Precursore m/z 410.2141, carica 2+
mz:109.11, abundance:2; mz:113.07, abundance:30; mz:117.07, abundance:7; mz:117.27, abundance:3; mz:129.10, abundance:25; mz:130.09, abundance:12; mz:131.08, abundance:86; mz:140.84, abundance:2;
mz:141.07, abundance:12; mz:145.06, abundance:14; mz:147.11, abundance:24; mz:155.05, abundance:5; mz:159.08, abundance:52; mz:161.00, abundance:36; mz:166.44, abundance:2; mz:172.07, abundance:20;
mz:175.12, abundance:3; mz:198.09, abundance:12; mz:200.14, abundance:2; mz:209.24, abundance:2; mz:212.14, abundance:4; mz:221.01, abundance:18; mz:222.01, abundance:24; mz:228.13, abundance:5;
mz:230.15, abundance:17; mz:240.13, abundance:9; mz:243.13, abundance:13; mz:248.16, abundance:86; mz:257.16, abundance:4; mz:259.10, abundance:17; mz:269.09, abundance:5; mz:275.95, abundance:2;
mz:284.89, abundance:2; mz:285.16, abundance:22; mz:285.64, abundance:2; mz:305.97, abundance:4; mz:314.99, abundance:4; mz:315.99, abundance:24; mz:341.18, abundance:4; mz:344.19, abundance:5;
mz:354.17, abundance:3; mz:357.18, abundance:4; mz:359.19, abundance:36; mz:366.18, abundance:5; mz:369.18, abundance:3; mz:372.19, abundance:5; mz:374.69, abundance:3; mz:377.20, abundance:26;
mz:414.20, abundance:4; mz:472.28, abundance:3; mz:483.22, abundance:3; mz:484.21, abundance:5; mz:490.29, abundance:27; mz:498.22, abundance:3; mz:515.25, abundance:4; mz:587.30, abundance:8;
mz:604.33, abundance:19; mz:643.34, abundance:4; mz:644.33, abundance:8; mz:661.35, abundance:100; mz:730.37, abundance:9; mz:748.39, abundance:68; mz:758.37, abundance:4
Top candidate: ASGNLETK, 99%
Modifications: none
Precursor error: +0.3 ppm
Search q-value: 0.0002
From protein: Non-selective voltage-gated ion channel VDAC3 (VDAC3, Q9Y277)
Taxon: Homo sapiens
Order taken from the database: none
Marked peaks:
117.07 SG-CO internal
129.10 y1-H2O
130.09 y1-NH3
131.08 a2
141.07 b2-H2O
145.06 SG internal
147.11 y1
159.08 b2
172.07 GN internal
198.09 b3-H2O
200.14 NL-CO internal
228.13 NL internal
230.15 y2-H2O
243.13 LE internal
248.16 y2
259.10 SGN internal
285.16 GNL internal
357.18 NLE internal
359.19 y3-H2O
366.18 y7-NH3++
372.19 SGNL internal
374.69 y7++
377.20 y3
414.20 GNLE internal
472.28 y4-H2O
490.29 y4
587.30 y5-NH3
604.33 y5
643.34 y6-H2O
644.33 y6-NH3
661.35 y6
730.37 y7-H2O
748.39 y7

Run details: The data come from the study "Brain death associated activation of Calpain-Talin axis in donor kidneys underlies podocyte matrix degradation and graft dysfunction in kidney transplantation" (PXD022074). organism=Homo sapiens. Conditions of this sample: run type: fraction series; material: kidney cortex biopsy, pooled; fraction: gel slice 17. Digestion protease: trypsin. The experiment used Q Exactive HF as its mass spectrometer.